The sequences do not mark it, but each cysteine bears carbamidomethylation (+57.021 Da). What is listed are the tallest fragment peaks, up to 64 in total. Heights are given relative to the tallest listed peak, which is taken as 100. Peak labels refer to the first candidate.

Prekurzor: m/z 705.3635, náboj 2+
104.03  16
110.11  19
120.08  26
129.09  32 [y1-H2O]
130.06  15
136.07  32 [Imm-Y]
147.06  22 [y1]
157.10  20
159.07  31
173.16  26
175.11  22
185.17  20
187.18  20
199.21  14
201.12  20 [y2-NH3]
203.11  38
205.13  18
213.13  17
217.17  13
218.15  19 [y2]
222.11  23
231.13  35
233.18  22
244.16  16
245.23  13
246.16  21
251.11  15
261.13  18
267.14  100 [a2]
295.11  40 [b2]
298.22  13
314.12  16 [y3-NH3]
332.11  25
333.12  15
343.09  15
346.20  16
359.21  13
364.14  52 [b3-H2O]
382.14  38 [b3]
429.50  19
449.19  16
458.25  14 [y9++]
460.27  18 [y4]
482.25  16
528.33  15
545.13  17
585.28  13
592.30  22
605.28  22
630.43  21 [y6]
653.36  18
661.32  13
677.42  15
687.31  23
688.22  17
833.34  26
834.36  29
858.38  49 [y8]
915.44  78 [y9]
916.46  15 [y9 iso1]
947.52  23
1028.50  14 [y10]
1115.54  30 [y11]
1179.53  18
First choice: MYSIGPMGLELAK, probability 99%
Intensity explained: 41%
Protein match: Uncharacterized protein (SPN3US_0193, G5DET6)
Position in protein: 61-73
Organism: Salmonella phage
Observed mass: 1408.712 Da
Order taken from the database: M1-Y2, P6-M7, G8-L9, E10-L11

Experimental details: Sample: Salmonella phage SPN3US. The sample: material: cells; medium: M9CA medium with glucose. The digestion used trypsin. The instrument used was Orbitrap Fusion Lumos. Fragment masses are of low resolution, good to about 0.5 m/z.